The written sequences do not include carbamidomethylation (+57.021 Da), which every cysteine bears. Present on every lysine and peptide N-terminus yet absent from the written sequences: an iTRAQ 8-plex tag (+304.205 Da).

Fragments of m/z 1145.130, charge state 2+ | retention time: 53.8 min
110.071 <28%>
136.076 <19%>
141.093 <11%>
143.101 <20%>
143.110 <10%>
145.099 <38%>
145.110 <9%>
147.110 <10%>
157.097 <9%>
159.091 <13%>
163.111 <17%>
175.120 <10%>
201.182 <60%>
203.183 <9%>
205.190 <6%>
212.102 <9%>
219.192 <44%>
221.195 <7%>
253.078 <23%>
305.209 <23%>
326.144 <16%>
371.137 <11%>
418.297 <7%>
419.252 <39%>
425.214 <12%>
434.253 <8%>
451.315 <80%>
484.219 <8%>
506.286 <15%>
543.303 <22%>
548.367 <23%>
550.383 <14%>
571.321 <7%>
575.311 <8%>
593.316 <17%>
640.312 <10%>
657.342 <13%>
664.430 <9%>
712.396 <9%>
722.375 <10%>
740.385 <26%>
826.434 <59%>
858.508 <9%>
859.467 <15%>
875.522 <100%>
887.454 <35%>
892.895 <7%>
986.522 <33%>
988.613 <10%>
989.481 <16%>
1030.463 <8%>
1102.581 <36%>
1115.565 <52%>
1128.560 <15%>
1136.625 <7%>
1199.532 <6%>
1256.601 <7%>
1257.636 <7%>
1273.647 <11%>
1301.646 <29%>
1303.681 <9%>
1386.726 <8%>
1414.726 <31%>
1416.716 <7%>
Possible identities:
* NSSFFVEWIPNNVK (0.99)
Modifications: only the fixed ones; Formula: C93[13C]14H161N25[15N]2O28; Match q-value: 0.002; Observed mass: 2288.245 Da; Order not fixed by the main ion series: P10-N11
Ion assignments: {"y_5": 875.522, "y_1": 451.315, "b_7": 1115.565, "b_1": 419.252, "b_5": 887.454, "b_6": 986.522, "b_9": 1414.726, "b_8": 1301.646, "b_4": 740.385, "b_3": 593.316, "int PNN": 326.144, "b_2": 506.286, "y_2": 550.383, "W immonium": 159.091, "int PNNV": 425.214, "a_8": 1273.647, "b_4-18": 722.375, "y_6": 988.613, "y_3": 664.430, "a_4": 712.396, "int PN": 212.102, "b_3-18": 575.311, "a_9": 1386.726, "p-17^2": 1136.625}

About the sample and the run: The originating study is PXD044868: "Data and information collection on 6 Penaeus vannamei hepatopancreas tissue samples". The analysed material came from Penaeus vannamei. Sample conditions: material: hepatopancreas; treatment: white spot syndrome virus infection; time: 12 h post infection. The peptides result from digestion with trypsin. MS instrument: Q Exactive HF.